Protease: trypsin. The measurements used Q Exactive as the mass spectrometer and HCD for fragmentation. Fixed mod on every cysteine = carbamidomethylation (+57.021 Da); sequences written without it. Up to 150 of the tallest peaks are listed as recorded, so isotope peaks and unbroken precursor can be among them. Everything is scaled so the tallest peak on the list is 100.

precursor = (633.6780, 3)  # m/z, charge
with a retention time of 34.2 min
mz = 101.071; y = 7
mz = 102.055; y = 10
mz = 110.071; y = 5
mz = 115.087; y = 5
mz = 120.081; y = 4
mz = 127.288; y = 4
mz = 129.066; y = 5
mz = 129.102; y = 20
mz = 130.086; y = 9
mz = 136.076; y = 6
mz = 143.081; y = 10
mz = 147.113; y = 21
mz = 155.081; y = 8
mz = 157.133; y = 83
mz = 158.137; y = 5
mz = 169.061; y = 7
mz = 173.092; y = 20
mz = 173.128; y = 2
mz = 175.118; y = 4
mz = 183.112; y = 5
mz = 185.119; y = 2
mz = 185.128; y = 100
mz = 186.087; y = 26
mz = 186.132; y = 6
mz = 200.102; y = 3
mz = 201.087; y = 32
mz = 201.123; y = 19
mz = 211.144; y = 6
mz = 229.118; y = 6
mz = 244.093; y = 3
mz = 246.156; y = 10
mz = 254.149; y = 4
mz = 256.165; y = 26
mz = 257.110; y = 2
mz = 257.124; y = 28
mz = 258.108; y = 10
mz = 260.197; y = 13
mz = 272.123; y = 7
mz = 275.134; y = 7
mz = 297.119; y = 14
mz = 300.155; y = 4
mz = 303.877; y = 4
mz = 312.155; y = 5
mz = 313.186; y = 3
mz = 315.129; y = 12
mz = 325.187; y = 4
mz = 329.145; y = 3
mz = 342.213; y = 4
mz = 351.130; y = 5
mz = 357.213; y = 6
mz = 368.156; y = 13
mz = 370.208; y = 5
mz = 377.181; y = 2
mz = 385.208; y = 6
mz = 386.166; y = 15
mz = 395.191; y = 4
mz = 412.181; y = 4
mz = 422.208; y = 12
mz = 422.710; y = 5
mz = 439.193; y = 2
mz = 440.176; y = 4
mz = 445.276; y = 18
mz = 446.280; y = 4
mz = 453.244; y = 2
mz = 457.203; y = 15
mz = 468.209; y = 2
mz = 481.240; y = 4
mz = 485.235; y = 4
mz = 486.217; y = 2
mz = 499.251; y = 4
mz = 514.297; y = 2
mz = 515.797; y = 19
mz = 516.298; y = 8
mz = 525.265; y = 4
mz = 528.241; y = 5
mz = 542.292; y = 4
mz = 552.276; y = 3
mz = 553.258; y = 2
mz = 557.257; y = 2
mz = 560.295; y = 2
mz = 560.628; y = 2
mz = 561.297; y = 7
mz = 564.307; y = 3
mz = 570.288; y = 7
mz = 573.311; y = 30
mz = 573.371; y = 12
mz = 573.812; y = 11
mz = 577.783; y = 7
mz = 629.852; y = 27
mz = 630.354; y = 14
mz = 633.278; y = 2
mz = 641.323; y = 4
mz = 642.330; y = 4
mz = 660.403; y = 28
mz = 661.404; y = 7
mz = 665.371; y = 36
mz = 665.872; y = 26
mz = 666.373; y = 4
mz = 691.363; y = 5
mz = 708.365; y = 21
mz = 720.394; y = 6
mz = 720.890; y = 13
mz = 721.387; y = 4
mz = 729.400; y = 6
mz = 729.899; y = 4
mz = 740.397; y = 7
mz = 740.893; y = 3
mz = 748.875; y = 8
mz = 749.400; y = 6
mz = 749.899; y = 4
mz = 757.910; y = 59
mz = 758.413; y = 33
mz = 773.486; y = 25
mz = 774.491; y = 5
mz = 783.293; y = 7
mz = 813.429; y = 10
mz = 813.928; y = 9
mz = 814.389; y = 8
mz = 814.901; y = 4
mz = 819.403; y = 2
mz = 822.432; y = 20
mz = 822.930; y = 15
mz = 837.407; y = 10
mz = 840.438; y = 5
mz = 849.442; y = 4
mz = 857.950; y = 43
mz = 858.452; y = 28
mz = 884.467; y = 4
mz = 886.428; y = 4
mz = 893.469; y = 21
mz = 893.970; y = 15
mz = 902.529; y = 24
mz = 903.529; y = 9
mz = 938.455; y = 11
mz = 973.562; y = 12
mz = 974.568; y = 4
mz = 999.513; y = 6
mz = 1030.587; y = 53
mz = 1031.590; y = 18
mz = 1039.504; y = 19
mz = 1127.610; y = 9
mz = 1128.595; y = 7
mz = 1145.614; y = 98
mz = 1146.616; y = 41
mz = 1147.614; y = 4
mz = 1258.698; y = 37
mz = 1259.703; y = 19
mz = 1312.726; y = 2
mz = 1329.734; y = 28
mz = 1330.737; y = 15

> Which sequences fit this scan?
  LAAEGQAIDGAELSKGQLK, near certain, 99%

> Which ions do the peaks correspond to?
101.07  imm. Q
102.06  imm. E
115.09  int AA-CO
129.07  int GA
129.10  y1-H2O
130.09  y1-NH3
143.08  int AA
147.11  y1
157.13  a2
158.14  a2 isotope
173.09  int AE-CO
173.13  int LS-CO
183.11  int LS-H2O
185.13  b2
186.09  int GQ
186.13  b2 isotope
200.10  int QA
201.09  int AE
201.12  int LS
229.12  int ID
244.09  int DGA
256.17  b3
257.12  int GQA
258.11  int AEG
260.20  y2
272.12  int AAE
297.12  int EGQ-H2O
300.16  int AID
313.19  int QAI
315.13  int EGQ
329.15  int AAEG
357.21  a4
370.21  int GQAI
385.21  b4
386.17  int AEGQ
445.28  y4
446.28  y4 isotope
515.80  y10^2
516.30  y10^2 isotope
542.29  a6
552.28  b6-H2O
553.26  b6-NH3
564.31  y11-H2O^2
570.29  b6
573.31  y11^2
573.37  y5
573.81  y11^2 isotope
629.85  y12^2
630.35  y12^2 isotope
641.32  b7
642.33  b7 isotope
660.40  y6
661.40  y6 isotope
665.37  y13^2
665.87  y13^2 isotope
666.37  y13^2 2nd isotope
720.39  y14-H2O^2
720.89  y14-NH3^2
721.39  y14-NH3^2 isotope
729.40  y14^2
729.90  y14^2 isotope
749.40  y15-NH3^2
749.90  y15-NH3^2 isotope
757.91  y15^2
758.41  y15^2 isotope
773.49  y7
774.49  y7 isotope
813.43  y16-H2O^2
813.93  y16-H2O^2 isotope
822.43  y16^2
822.93  y16^2 isotope
849.44  y17-NH3^2
857.95  y17^2
858.45  y17^2 isotope
884.47  y18-H2O^2
893.47  y18^2
893.97  y18^2 isotope
902.53  y8
903.53  y8 isotope
973.56  y9
974.57  y9 isotope
1030.59  y10
1031.59  y10 isotope
1127.61  y11-H2O
1128.60  y11-NH3
1145.61  y11
1146.62  y11 isotope
1147.61  y11 2nd isotope
1258.70  y12
1259.70  y12 isotope
1329.73  y13
1330.74  y13 isotope

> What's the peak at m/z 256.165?
Peak m/z 256.165 -> b3: the first 3 residues (LAA), charge 1+.